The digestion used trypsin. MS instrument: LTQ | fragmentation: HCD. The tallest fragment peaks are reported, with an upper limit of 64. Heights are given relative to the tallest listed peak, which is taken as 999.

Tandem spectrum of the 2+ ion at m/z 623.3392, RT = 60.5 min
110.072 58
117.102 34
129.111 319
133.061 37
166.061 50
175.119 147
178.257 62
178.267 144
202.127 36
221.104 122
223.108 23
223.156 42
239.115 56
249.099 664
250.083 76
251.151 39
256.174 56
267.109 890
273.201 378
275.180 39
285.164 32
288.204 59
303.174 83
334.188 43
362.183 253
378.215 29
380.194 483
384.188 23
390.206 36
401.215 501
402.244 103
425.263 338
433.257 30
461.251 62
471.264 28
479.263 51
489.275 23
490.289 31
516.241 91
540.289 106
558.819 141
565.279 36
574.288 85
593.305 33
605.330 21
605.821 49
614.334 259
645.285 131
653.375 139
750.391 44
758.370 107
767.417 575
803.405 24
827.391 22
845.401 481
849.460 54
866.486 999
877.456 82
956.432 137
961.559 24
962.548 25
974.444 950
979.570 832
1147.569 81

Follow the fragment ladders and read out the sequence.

The neutral mass calculated from the precursor m/z 623.3392 and charge 2+ is 1244.664 Da.

For the y series, read from the C-terminus and start from water plus a proton (19.018):
y1 175.119: +156.101 = R
y2 288.204: +113.085 = L/I
y3 425.263: +137.059 = H
y4 540.289: +115.026 = D
y5 653.375: +113.086 = L/I
y6 767.417: +114.042 = N
y7 866.486: +99.069 = V
y8 979.570: +113.084 = L/I
Step from the last y ion to MH+: 266.10 = a gap, perhaps E + H

b ladder, starting at 1.007 for a proton, read from the N-terminus:
b2 267.109: +266.102 = a gap, perhaps E + H
b3 380.194: +113.085 = L/I
b4 479.263: +99.069 = V
b5 593.305: +114.042 = N

Combined: <266.102>LVNLDHLR. These steps give only the mass of each gap. Each L may be isoleucine.

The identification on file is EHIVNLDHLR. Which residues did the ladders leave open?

The gap of 266.102 is EH, calculated 266.102.
The whole peptide comes to 1244.663 Da, against 1244.664 measured.

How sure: firm
Assignments: 866.486 = y7, 267.109 = b2, 979.570 = y8, 249.099 = b2-18, 767.417 = y6, 380.194 = b3, 425.263 = y3, 614.334 = prec-18^2, 362.183 = b3-18, 175.119 = y1, 558.819 = y9^2, 653.375 = y5, 540.289 = y4, 461.251 = b4-18, 288.204 = y2, 110.072 = immonium H, 239.115 = a2, 849.460 = y7-17, 479.263 = b4, 750.391 = y6-17, 223.156 = internal HI-28, 251.151 = internal HI, 593.305 = b5, 490.289 = y8^2, 962.548 = y8-17, 961.559 = y8-18, 803.405 = b7-18